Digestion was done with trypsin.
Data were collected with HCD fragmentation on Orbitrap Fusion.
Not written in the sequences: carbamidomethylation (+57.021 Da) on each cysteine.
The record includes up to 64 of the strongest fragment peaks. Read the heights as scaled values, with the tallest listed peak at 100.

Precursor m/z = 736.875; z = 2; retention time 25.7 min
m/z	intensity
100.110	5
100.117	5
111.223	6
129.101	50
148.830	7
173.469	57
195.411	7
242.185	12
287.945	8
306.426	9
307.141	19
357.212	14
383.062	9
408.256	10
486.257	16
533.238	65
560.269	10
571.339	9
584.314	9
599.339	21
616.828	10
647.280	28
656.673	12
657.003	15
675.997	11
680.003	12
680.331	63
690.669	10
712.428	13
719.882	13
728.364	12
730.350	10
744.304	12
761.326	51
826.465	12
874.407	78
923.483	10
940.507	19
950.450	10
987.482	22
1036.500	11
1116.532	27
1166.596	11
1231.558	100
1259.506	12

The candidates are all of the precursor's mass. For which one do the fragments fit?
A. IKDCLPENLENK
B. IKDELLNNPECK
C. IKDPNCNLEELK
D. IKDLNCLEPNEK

Answer B: IKDELLNNPECK.

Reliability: 99%
Fragment assignments: 307.141 -> y(2), 533.238 -> y(4), 647.280 -> y(5), 761.326 -> y(6), 874.407 -> y(7), 987.482 -> y(8), 1116.532 -> y(9), 1231.558 -> y(10), 680.331 -> y(11)++, 242.185 -> b(2), 357.212 -> b(3), 486.257 -> b(4), 599.339 -> b(5), 712.428 -> b(6), 826.465 -> b(7), 940.507 -> b(8), 1166.596 -> b(10), 129.101 -> y(1)-H2O, 923.483 -> b(8)-NH3, 571.339 -> a(5), 728.364 -> p-NH3++